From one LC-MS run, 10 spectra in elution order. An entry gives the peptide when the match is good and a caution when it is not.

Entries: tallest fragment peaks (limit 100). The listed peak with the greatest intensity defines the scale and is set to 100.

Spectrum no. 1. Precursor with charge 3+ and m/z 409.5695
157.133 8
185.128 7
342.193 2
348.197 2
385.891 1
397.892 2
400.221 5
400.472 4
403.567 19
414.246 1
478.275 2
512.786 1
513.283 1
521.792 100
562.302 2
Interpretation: AISQRPNLTAR
Match probability: 90%
Peak assignments:
414.25	y7^2+
478.28	y8^2+
521.79	y9^2+
348.20	y9^3+
385.89	y10^3+
185.13	b2
400.22	b4
512.79	y9-18^2+
513.28	y9-17^2+
157.13	a2
403.57	parent-18^3+

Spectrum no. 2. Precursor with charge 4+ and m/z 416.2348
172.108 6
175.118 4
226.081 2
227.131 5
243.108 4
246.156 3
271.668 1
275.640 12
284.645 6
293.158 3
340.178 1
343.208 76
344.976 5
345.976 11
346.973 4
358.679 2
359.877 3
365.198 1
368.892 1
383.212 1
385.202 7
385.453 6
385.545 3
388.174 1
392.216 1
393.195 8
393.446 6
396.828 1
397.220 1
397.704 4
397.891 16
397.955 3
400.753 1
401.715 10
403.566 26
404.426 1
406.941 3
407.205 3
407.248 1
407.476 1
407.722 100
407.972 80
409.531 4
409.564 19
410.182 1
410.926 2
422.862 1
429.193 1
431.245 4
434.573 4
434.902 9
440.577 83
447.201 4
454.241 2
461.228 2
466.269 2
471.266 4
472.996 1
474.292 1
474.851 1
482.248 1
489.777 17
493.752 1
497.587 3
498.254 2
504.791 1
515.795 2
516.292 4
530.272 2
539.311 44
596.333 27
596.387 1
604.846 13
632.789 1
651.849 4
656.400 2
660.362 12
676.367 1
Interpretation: SRVGIQHSLVNQPAR
Match probability: 98%
Peak assignments:
175.12	y1
246.16	y2
471.27	y4
293.16	y5^2+
343.21	b3
172.11	b3^2+
489.78	b9^2+
539.31	b10^2+
359.88	b10^3+
596.33	b11^2+
397.89	b11^3+
660.36	b12^2+
440.58	b12^3+
454.24	y4-17
284.65	y5-17^2+
651.85	b12-17^2+
243.11	int NQ

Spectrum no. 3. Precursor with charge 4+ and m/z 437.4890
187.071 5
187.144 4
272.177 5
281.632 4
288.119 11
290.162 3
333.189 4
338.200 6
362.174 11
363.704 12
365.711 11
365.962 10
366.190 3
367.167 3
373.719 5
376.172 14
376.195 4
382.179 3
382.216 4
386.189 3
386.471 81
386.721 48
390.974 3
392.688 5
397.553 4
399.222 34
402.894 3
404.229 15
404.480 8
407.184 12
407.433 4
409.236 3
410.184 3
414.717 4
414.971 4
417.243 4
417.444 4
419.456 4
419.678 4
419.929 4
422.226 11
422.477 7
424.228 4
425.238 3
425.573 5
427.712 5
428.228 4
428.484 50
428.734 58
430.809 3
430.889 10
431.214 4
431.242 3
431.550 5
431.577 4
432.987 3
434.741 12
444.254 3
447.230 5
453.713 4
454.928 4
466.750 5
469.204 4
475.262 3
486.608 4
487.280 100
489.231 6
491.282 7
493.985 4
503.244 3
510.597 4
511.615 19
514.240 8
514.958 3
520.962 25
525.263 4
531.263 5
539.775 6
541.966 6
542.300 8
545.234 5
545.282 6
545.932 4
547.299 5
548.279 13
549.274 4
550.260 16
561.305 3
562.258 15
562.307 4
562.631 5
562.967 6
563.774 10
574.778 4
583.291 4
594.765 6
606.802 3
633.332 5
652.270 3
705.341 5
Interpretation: DATPRPQLAAGGSPRPR
Match probability: 99%
Peak assignments:
363.70	y7^2+
399.22	y8^2+
434.74	y9^2+
290.16	y9^3+
491.28	y10^2+
402.89	y12^3+
454.93	y13^3+
487.28	y14^3+
365.71	y14^4+
520.96	y15^3+
390.97	y15^4+
187.07	b2
288.12	b3
466.75	b9-18^2+
432.99	parent-18^4+
365.96	y14^4+ isotope

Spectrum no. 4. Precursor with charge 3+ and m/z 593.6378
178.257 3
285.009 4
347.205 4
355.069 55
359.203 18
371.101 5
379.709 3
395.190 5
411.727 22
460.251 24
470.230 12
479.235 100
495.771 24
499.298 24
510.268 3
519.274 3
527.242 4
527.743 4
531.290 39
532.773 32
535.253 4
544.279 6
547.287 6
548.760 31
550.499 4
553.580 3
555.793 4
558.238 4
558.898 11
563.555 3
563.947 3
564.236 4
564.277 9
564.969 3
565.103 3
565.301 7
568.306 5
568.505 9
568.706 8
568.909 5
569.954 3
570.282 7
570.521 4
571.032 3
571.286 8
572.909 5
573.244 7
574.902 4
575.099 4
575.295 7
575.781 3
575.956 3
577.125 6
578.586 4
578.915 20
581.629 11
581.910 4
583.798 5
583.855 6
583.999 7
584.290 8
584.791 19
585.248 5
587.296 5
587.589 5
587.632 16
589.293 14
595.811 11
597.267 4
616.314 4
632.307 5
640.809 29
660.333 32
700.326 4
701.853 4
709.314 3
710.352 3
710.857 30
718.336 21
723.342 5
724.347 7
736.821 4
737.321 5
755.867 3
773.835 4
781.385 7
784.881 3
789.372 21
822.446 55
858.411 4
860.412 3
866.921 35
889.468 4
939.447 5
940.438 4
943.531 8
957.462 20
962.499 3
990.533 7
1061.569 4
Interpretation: LRTQPPEPAAEETPSR
Match probability: 99%
Peak assignments:
359.20	y3
460.25	y4
589.29	y5
718.34	y6
789.37	y7
395.19	y7^2+
860.41	y8
957.46	y9
479.24	y9^2+
640.81	y12^2+
499.30	b4
347.21	b6^2+
822.45	b7
411.73	b7^2+
990.53	b9
495.77	b9^2+
1061.57	b10
531.29	b10^2+
595.81	b11^2+
660.33	b12^2+
710.86	b13^2+
571.29	y5-18
700.33	y6-18
939.45	y9-18
940.44	y9-17
470.23	y9-18^2+
587.30	b11-17^2+
701.85	b13-18^2+
587.63	parent-18^3+

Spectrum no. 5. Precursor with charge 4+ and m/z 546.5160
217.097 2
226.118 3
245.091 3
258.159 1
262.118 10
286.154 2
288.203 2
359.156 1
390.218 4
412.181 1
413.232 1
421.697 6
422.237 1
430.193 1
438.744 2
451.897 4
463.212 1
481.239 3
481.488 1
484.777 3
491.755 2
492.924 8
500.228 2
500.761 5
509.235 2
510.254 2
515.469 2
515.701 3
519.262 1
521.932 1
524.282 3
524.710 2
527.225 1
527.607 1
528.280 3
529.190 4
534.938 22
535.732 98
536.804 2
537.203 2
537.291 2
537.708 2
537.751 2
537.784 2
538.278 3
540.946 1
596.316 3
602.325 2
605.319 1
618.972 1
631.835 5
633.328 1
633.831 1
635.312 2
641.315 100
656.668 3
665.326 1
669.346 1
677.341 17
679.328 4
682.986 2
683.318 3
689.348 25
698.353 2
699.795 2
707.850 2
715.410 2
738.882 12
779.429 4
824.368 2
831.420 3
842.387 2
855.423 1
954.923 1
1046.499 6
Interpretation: FNPDEDKQNLFVAGMSDKK
Match probability: 99%
Peak assignments:
665.33	y6
491.76	y9^2+
605.32	y11^2+
669.35	y12^2+
527.61	y14^3+
855.42	y15^2+
641.32	y17^3+
481.24	y17^4+
679.33	y18^3+
262.12	b2
954.92	b17^2+
596.32	y11-18^2+
245.09	b2-17
535.73	b9-18^2+
481.49	y17^4+ isotope

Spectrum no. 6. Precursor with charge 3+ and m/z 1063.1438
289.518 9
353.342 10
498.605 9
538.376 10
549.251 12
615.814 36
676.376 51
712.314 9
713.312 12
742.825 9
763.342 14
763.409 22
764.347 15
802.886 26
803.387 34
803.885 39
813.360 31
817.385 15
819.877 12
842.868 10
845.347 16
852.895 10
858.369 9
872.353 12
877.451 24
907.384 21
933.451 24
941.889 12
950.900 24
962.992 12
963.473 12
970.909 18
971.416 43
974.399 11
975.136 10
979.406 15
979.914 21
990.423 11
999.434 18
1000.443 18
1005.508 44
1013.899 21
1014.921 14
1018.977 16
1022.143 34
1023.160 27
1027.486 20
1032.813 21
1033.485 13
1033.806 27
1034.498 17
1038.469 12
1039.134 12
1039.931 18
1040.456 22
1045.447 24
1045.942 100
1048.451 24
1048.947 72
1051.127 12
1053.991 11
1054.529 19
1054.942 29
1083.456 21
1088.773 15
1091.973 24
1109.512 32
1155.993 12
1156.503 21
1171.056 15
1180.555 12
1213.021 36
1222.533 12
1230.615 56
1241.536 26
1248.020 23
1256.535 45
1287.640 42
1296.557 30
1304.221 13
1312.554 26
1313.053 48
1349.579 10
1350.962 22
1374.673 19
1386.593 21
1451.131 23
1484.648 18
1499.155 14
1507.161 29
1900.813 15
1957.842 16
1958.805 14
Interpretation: NNAGERDDVPADMVAEESGPGAQNSPYQLR
Match probability: 90%
Peak assignments:
676.38	y5
763.41	y6
877.45	y7
1005.51	y8
1230.62	y11
615.81	y11^2+
1287.64	y12
1374.67	y13
872.35	b8
971.42	b9
1484.65	b14
742.83	b14^2+
842.87	b16^2+
907.38	b17^2+
1900.81	b18
950.90	b18^2+
979.41	b19^2+
1091.97	b22^2+
1155.99	b23^2+
1213.02	b24^2+
1256.54	b25^2+
1386.59	b27^2+
1507.16	b29^2+
941.89	b18-18^2+
970.91	b19-17^2+
1083.46	b22-17^2+
1248.02	b25-17^2+
1296.56	b26-17^2+
979.91	b19^2+ isotope
1156.50	b23^2+ isotope

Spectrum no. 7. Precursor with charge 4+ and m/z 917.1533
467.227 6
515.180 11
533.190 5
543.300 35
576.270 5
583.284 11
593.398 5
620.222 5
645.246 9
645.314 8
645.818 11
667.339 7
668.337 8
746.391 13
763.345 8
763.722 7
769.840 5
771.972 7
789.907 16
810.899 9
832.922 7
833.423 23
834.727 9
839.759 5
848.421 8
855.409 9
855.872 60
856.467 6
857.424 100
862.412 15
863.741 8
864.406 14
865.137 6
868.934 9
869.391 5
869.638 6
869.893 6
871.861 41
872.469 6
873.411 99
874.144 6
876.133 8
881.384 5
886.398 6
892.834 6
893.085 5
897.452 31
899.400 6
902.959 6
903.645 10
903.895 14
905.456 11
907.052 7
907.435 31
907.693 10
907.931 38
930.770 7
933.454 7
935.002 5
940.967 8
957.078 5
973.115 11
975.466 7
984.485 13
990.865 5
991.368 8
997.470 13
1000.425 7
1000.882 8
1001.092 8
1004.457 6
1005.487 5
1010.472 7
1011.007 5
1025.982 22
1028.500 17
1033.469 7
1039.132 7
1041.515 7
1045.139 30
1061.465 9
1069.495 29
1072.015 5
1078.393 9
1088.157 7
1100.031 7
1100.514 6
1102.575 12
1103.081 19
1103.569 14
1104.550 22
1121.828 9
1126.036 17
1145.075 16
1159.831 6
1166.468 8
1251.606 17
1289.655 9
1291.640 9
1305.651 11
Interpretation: [+42.0106]-METESEQNSSSTNGSSSSGASSRPQIAQMSLYER
Match probability: 99%
Peak assignments:
467.23	y3
667.34	y5
997.47	y8
668.34	y11^2+
746.39	y12^2+
789.91	y13^2+
833.42	y14^2+
868.93	y15^2+
897.45	y16^2+
940.97	y17^2+
984.49	y18^2+
1100.03	y21^2+
973.12	y28^3+
1045.14	y30^3+
1088.16	y31^3+
1121.83	y32^3+
533.19	b4
620.22	b5
991.37	b8
1078.39	b9
975.47	y18-18^2+
515.18	b4-18

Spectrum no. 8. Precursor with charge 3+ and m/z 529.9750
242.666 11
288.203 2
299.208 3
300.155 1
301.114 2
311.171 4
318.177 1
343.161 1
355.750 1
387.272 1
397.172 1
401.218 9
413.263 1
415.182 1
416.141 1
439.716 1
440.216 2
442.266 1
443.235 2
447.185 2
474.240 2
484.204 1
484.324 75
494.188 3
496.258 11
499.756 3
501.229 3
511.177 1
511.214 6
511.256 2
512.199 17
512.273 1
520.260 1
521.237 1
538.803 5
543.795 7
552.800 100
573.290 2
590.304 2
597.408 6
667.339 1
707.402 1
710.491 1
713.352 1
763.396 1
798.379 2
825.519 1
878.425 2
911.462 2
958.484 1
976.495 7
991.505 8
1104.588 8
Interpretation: KIAESSFDLLPVIR
Match probability: 99%
Peak assignments:
288.20	y2
387.27	y3
484.32	y4
242.67	y4^2+
597.41	y5
299.21	y5^2+
710.49	y6
355.75	y6^2+
825.52	y7
413.26	y7^2+
442.27	b4
763.40	b7
878.43	b8
439.72	b8^2+
991.51	b9
496.26	b9^2+
1104.59	b10
552.80	b10^2+
707.40	b13^2+
512.27	b5-17
300.16	b6-17^2+
543.80	b10-18^2+

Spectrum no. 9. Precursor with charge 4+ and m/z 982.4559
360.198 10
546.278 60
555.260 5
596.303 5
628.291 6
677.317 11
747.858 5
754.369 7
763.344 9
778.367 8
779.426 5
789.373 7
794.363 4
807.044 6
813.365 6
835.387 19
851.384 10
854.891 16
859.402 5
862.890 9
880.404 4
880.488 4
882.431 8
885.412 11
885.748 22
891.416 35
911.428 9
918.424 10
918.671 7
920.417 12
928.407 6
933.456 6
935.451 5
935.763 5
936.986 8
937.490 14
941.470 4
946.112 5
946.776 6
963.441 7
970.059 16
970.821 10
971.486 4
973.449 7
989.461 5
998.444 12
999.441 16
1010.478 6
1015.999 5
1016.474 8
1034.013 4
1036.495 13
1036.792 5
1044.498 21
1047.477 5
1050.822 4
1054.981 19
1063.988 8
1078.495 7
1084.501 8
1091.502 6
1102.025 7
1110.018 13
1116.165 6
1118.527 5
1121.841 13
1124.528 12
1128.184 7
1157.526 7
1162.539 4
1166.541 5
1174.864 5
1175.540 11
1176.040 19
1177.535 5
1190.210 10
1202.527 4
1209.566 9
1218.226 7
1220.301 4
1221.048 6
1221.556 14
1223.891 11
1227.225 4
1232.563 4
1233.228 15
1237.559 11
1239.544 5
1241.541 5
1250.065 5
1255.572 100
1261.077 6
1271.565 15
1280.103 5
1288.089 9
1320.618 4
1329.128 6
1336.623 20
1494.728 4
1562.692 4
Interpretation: VSAPPGSSAQQNMPPQMM[+15.9949]GGPIQASAEVAQQGTMWQGR
Match probability: 75%
Competing matches: VSAPPGSSAQQNMPPQM[+15.9949]MGGPIQASAEVAQQGTMWQGR - 10%
Peak assignments (best match):
360.20	y3
546.28	y4
677.32	y5
778.37	y6
835.39	y7
963.44	y8
1091.50	y9
1162.54	y10
1036.50	y20^2+
1110.02	y21^2+
1175.54	y22^2+
1288.09	y24^2+
1336.62	y25^2+
596.30	b7
754.37	b9
882.43	b10
1010.48	b11
1124.53	b12
1255.57	b13
1166.54	y22-18^2+
1237.56	b13-18
1176.04	y22^2+ isotope

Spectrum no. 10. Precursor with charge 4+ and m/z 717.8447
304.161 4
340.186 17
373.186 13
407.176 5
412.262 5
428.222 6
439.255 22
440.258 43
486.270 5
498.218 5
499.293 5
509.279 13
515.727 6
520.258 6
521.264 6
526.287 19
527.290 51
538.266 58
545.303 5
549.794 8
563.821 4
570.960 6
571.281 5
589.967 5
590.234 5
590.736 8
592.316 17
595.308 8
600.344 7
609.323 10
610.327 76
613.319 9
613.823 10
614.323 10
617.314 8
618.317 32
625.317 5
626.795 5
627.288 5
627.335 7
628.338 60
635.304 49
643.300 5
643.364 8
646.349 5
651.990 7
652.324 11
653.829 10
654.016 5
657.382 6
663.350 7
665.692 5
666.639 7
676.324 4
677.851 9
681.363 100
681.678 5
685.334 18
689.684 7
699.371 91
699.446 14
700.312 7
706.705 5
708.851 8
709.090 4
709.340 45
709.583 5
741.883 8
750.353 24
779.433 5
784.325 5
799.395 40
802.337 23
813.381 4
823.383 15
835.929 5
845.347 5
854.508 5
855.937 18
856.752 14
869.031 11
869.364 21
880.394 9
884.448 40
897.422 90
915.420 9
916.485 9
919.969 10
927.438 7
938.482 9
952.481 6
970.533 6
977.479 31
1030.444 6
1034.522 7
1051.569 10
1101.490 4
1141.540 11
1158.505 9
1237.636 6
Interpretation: YHSADDILDAGLDQQQRPQYIHER
Match probability: 99%
Peak assignments:
304.16	y2
549.79	y8^2+
613.82	y9^2+
677.85	y10^2+
741.88	y11^2+
799.40	y12^2+
855.94	y13^2+
570.96	y13^3+
884.45	y14^2+
589.97	y14^3+
919.97	y15^2+
977.48	y16^2+
651.99	y16^3+
689.68	y17^3+
856.75	y22^3+
802.34	b7
915.42	b8
1030.44	b9
515.73	b9^2+
1101.49	b10
1158.51	b11
784.33	b7-18
627.29	b12-18^2+
614.32	y9^2+ isotope
652.32	y16^3+ isotope

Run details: The sample was obtained from Mus musculus. Recorded for this sample: strain: mouse embryonic stem cells; material: nuclear extract; treatment: DSSO cross-linking; extract: anti-ARID1A immunoprecipitation, high-pH reversed-phase fractionated. Proteolysis: trypsin. Tandem mass spectra were obtained on Orbitrap Fusion Lumos by means of CID fragmentation.